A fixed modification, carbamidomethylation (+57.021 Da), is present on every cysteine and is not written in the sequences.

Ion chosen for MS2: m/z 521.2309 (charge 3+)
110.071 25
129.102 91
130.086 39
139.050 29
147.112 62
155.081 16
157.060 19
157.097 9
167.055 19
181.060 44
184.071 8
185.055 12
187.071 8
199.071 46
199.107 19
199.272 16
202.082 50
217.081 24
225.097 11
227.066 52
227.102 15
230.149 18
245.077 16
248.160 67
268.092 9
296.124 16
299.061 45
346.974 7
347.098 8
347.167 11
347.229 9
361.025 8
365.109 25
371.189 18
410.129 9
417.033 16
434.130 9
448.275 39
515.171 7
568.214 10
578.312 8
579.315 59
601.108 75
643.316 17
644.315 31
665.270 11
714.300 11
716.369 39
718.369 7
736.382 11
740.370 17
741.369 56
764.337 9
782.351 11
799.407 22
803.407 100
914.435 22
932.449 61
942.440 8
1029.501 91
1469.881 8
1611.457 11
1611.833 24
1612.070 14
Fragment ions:
  147.112 y1
  248.160 y2
  347.229 y3
  448.275 y4
  579.315 y5
  716.369 y6
  803.407 y7
  932.449 y8
  1029.501 y9
  245.077 b2
  129.102 y1-H2O
  130.086 y1-NH3
  230.149 y2-H2O
  914.435 y8-H2O
  227.066 b2-H2O
  515.171 b5-H2O
  217.081 a2
  184.071 internal SN-H2O
  199.107 internal PE-CO
  202.082 internal SN
  225.097 internal SH
  227.102 internal PE
  110.071 immonium H
Sequences that fit: {"EDSNSPESHMTVTK": "almost certain, 99%"}
Calculated mass: 1560.6726 Da; Bond coverage: 10 of 13; Protein match: Putative heterogeneous nuclear ribonucleoprotein (A0A3Q0KG14); Protein's organism: Schistosoma mansoni; Observed mass: 1560.671 Da; Residues whose order the peaks leave open: E1-D2, S3-S5

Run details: Organism: Schistosoma mansoni. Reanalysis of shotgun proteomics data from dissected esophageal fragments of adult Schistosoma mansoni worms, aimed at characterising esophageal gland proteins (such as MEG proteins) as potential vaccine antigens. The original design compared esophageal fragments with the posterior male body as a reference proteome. Sample conditions: material: esophageal fragment of adult worm; time: adult, 45 days after mouse infection. Enzyme: trypsin. What were the spectra measured on? Q Exactive HF.